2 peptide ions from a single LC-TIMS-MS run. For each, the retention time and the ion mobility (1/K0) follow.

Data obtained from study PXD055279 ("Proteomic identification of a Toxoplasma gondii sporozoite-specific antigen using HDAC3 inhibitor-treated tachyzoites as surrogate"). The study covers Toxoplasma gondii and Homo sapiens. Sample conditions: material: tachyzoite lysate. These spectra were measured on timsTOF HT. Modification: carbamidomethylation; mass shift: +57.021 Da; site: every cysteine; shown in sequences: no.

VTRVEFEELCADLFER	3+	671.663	15.2	0.888
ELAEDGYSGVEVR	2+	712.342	7.4	1.007